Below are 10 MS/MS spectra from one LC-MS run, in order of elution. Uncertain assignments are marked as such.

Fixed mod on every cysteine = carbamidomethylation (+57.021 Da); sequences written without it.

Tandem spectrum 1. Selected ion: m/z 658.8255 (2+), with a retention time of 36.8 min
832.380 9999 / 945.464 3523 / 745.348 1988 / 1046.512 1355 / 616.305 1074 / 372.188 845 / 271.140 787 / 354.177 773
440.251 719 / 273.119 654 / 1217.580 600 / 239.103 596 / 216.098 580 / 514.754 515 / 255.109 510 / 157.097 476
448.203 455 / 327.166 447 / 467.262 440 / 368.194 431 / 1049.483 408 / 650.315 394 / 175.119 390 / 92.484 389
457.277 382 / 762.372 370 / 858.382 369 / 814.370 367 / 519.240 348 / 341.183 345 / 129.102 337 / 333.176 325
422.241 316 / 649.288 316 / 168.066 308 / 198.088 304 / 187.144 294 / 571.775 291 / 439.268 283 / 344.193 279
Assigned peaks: 832.380 (y8), 945.464 (y9), 745.348 (y7), 1046.512 (y10), 616.305 (y6), 372.188 (b4), 271.140 (b3), 354.177 (b4-H2O), 273.119 (GNT internal), 1217.580 (y12), 216.098 (NT internal), 514.754 (y10-H2O^2), 255.109 (GNT-H2O internal), 157.097 (b2), 467.262 (b5-H2O), 650.315 (parent-NH3^2), 175.119 (y1), 814.370 (y8-H2O), 129.102 (a2), 198.088 (NT-H2O internal), 571.775 (y11-H2O^2), 344.193 (y3-NH3)
Interpretation: VGNTLSEN(-nh3)GTVSR (55%) / anything else (45%)

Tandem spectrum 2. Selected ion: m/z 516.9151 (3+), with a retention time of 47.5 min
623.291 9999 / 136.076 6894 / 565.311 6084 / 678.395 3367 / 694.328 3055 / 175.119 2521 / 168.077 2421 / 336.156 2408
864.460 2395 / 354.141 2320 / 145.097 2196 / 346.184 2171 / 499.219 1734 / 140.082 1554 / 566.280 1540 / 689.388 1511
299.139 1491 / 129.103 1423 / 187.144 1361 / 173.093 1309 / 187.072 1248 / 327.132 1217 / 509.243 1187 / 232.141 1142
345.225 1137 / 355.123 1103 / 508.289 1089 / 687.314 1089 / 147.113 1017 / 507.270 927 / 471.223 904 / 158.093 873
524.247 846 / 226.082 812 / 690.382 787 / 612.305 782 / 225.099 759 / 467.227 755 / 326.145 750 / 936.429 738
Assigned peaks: 623.291 (y6), 136.076 (immonium Y), 694.328 (y7), 175.119 (y1), 336.156 (b3), 145.097 (a2), 346.184 (y3), 499.219 (b4), 299.139 (YY-CO internal), 173.093 (b2), 327.132 (YY internal), 509.243 (y4), 471.223 (a4), 158.093 (y1-NH3), 612.305 (b5), 936.429 (y9)
Interpretation: TAYYINQAGGYGNR as its M+1 isotope (99%)
Monoisotopic mass: 1546.7165 Da

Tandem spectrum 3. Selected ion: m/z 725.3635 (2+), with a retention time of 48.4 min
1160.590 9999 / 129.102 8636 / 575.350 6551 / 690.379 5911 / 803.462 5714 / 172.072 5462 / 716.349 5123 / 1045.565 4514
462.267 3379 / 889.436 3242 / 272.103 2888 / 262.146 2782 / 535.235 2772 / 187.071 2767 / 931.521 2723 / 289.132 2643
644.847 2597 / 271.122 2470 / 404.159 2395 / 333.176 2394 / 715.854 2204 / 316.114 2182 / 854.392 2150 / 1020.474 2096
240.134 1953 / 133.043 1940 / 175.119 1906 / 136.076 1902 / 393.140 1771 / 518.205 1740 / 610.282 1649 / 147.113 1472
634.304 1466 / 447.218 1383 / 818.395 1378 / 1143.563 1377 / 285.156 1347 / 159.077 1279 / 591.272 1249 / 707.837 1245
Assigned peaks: 1160.590 (y10), 575.350 (y5), 690.379 (y6), 803.462 (y7), 716.349 (parent-NH3^2), 1045.565 (y9), 462.267 (y4), 272.103 (b2-NH3), 931.521 (y8), 289.132 (b2), 644.847 (y11^2), 271.122 (b2-H2O), 404.159 (b3), 715.854 (parent-H2O^2), 133.043 (a1), 175.119 (y1), 518.205 (b4), 1143.563 (y10-NH3)
Interpretation: CKDNQLDLSISR as its M+1 isotope (99%)
Monoisotopic mass: 1447.7089 Da

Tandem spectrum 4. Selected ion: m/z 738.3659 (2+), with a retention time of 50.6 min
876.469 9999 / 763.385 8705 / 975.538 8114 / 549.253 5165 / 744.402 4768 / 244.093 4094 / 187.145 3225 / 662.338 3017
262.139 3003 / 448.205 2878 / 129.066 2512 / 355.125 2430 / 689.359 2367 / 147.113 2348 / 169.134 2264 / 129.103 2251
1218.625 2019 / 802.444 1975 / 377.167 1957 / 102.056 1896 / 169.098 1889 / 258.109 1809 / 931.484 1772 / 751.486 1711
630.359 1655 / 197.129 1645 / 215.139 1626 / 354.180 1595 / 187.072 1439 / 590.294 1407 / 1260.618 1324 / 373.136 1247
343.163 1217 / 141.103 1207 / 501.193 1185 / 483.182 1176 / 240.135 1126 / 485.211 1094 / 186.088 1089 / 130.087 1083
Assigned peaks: 876.469 (y8), 763.385 (y7), 975.538 (y9), 549.253 (y5), 244.093 (N(deam)Q internal), 187.145 (IT-CO internal), 662.338 (y6), 262.139 (y2), 448.205 (y4), 129.066 (b2), 355.125 (b4-H2O), 147.113 (y1), 129.103 (y1-H2O), 1218.625 (y11), 377.167 (y3), 102.056 (immonium E), 258.109 (b3), 197.129 (IT-H2O internal), 215.139 (IT internal), 187.072 (GE internal), 373.136 (b4), 343.163 (N(deam)QV internal), 501.193 (b5), 483.182 (b5-H2O), 130.087 (y1-NH3)
Interpretation: AGEN(deam)QVITLTADDK (98%)
Monoisotopic mass: 1474.7151 Da | Precursor mass error: +1.4 ppm

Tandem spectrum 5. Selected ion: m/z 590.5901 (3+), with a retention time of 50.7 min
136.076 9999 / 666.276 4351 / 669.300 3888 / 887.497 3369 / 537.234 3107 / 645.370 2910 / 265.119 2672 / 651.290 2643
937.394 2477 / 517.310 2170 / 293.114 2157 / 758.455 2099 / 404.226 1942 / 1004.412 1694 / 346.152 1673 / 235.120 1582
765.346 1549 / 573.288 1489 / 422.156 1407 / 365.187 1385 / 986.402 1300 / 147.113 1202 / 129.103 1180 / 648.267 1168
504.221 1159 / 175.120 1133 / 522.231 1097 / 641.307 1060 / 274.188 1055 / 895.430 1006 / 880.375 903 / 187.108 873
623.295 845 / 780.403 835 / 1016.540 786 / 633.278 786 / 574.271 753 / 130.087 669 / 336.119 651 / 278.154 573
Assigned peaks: 136.076 (immonium Y), 666.276 (y6), 669.300 (b6), 537.234 (y5), 651.290 (b6-H2O), 937.394 (y9), 1004.412 (b9), 346.152 (b3-H2O), 235.120 (b2), 765.346 (y7), 365.187 (y3), 986.402 (b9-H2O), 147.113 (y1), 129.103 (y1-H2O), 648.267 (y6-H2O), 504.221 (b5-H2O), 522.231 (b5), 641.307 (a6), 880.375 (y8), 130.087 (y1-NH3), 336.119 (YGD internal), 278.154 (y2)
Interpretation: HPEASFYGDVEGDSMK as its M+1 isotope (99%)
Monoisotopic mass: 1767.7410 Da

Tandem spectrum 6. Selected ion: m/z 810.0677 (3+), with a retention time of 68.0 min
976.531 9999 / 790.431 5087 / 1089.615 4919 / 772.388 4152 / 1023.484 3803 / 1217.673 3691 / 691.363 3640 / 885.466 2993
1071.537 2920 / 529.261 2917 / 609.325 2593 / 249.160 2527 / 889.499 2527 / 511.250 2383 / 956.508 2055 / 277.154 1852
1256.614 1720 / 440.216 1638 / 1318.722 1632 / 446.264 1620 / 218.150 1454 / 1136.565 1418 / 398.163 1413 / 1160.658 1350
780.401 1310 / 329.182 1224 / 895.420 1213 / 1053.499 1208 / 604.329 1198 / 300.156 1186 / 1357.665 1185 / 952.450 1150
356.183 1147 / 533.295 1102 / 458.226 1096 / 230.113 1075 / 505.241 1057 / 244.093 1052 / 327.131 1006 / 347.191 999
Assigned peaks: 895.420 (y8), 1053.499 (y10), 1357.665 (b14-H2O), 952.450 (y9), 505.241 (y4)
Interpretation: IVTTN(deam)GTLVTEGTSTGGSFVWDGK (55%) / anything else (45%)

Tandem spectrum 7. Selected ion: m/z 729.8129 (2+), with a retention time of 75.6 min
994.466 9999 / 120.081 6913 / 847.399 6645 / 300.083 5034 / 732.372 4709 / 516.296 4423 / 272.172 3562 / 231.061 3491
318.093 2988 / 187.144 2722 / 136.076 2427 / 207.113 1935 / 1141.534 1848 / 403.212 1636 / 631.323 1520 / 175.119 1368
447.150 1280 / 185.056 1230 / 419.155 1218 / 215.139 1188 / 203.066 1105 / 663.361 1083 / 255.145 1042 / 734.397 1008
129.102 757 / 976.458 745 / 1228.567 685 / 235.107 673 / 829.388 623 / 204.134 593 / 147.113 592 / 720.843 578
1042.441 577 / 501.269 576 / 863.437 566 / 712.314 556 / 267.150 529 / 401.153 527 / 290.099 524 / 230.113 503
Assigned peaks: 994.466 (y8), 120.081 (immonium F), 847.399 (y7), 300.083 (b3-H2O), 732.372 (y6), 516.296 (y4), 272.172 (y2), 231.061 (b2), 318.093 (b3), 207.113 (SF-CO internal), 1141.534 (y9), 403.212 (y3), 631.323 (y5), 175.119 (y1), 447.150 (b4-H2O), 203.066 (a2), 255.145 (y2-NH3), 976.458 (y8-H2O), 1228.567 (y10), 235.107 (SF internal), 829.388 (y7-H2O), 290.099 (a3)
Interpretation: DDSFFDTDLMPR (99%)
Monoisotopic mass: 1457.6133 Da | Precursor mass error: -1.4 ppm

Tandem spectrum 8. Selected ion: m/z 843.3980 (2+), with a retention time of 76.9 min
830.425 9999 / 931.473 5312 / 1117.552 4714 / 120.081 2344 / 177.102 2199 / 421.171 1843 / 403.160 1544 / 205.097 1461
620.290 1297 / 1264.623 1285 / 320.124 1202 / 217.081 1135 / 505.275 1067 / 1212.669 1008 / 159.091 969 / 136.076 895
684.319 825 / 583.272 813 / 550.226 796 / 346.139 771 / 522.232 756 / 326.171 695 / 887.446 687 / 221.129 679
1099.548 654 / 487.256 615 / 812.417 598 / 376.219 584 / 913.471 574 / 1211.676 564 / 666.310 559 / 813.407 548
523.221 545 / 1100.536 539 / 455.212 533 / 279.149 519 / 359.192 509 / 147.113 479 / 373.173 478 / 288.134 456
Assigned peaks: 830.425 (y7), 931.473 (y8), 1117.552 (y9), 120.081 (immonium F), 177.102 (a2), 421.171 (b4), 403.160 (b4-H2O), 205.097 (b2), 620.290 (y5), 1264.623 (y10), 320.124 (b3), 217.081 (DT internal), 159.091 (immonium W), 684.319 (PLDEQT internal), 583.272 (PLDEQ internal), 550.226 (b5-H2O), 326.171 (PLD internal), 1099.548 (y9-H2O), 487.256 (y4-H2O), 812.417 (y7-H2O), 376.219 (y3), 913.471 (y8-H2O), 455.212 (PLDE internal), 359.192 (y3-NH3), 147.113 (y1), 288.134 (WT internal)
Interpretation: GFDTFWTPLDEQTK as its M+1 isotope (99%)
Monoisotopic mass: 1683.7781 Da

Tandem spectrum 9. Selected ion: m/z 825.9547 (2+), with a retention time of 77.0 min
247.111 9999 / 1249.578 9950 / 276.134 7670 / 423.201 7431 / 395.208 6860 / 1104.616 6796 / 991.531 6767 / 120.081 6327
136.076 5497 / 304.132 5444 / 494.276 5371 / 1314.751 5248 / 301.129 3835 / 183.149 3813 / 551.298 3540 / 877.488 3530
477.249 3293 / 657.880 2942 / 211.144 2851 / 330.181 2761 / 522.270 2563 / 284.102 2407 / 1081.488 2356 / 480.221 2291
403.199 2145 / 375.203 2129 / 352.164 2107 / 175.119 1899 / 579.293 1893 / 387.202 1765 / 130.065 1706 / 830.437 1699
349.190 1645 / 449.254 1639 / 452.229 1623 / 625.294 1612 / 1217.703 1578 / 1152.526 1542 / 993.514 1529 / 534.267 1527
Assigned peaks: 1104.616 (y10), 991.531 (y9), 120.081 (immonium F), 136.076 (immonium Y), 1314.751 (y12), 877.488 (y8), 657.880 (y12^2), 375.203 (QFV internal), 175.119 (y1), 830.437 (b8), 1217.703 (y11)
Interpretation: TAYPILNGASQFVLR as its M+1 isotope (99%)
Monoisotopic mass: 1648.8937 Da

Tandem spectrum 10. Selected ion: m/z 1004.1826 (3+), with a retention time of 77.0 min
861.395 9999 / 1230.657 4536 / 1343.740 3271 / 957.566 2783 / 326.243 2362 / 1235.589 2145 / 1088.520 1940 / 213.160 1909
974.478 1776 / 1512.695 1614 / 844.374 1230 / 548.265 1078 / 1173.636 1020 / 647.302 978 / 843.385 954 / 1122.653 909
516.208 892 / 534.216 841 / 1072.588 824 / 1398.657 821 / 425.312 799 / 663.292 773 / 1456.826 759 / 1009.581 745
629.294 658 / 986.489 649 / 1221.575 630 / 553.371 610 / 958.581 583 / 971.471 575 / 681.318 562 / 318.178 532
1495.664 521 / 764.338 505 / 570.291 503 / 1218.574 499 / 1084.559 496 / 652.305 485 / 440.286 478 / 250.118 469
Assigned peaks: 861.395 (y8), 326.243 (b3), 1235.589 (y11), 1088.520 (y10), 213.160 (b2), 974.478 (y9), 1512.695 (y13), 844.374 (y8-NH3), 548.265 (y5), 843.385 (y8-H2O), 1122.653 (b11), 1398.657 (y12), 425.312 (b4), 663.292 (y6), 553.371 (b5), 318.178 (y3), 1495.664 (y13-NH3), 764.338 (y7), 1218.574 (y11-NH3)
Interpretation: VLIVQGPSTNISSTVNYFNLPTDTENGK as its M+2 isotope (99%)
Monoisotopic mass: 3007.5138 Da

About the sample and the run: Taxonomy: Segatella baroniae B14. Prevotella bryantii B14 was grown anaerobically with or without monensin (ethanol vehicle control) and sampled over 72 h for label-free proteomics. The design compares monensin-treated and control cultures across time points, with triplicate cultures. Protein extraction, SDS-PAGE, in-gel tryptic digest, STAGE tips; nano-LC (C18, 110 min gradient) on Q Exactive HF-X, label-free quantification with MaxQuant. Sample conditions: strain: B14; material: cells; medium: M2-B. Proteins were proteolysed with trypsin. The method of fragmentation was HCD.